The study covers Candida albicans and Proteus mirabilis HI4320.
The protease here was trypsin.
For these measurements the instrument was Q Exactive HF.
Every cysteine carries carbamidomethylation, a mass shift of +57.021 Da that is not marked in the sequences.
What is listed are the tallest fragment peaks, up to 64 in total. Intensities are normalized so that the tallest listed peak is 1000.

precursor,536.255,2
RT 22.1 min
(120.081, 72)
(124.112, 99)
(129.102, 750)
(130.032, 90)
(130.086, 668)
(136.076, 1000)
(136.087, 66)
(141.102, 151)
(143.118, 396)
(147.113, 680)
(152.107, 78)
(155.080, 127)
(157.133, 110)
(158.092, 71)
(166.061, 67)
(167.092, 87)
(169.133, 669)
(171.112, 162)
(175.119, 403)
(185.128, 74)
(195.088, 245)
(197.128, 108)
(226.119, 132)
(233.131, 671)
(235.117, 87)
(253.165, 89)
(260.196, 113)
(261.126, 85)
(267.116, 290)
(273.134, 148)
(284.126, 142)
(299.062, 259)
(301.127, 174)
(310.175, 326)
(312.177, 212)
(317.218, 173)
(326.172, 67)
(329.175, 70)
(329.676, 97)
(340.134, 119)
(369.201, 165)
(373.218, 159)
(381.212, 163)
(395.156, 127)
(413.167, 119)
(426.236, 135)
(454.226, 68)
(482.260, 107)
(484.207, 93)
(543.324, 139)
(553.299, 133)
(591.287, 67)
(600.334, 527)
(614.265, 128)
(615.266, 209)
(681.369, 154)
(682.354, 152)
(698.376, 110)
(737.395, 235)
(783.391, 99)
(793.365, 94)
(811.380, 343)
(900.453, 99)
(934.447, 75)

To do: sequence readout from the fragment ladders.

Precursor m/z = 536.255, charge = 2+, neutral mass = 1070.495 Da.

y ladder, read from the C-terminal end, beginning with water plus a proton (19.018):
y1 147.113: +128.095 = K
y2 310.175: +163.062 = Y
y3 381.212: +71.037 = A
y4 482.260: +101.048 = T
y5 553.299: +71.039 = A
y7 811.380: +258.081 = a gap consistent with E + E
Last y -> MH+ (whole peptide): 260.12 = a mass that would fit L/I + M(+15.99), or P + Y

Result: [260.12 Da][258.081 Da]ATAYK, incomplete where a mass is shown.

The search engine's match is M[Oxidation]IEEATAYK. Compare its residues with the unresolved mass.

M[Oxidation]I accounts for the 260.12 gap (calc. 260.119).
EE accounts for the 258.081 gap (calc. 258.085).
Whole peptide: calculated 1070.495 Da, measured 1070.495.

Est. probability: 0.99
Fragment matches:
| m/z | ion |
|---|---|
| 129.102 | y1-H2O |
| 130.086 | y1-NH3 |
| 136.076 | imm(Y) |
| 147.113 | y1 |
| 197.128 | b2-CH4SO |
| 233.131 | a2 |
| 261.126 | b2 |
| 310.175 | y2 |
| 326.172 | b3-CH4SO |
| 381.212 | y3 |
| 454.226 | y8-NH3^2 |
| 482.260 | y4 |
| 553.299 | y5 |
| 793.365 | y7-H2O |
| 811.380 | y7 |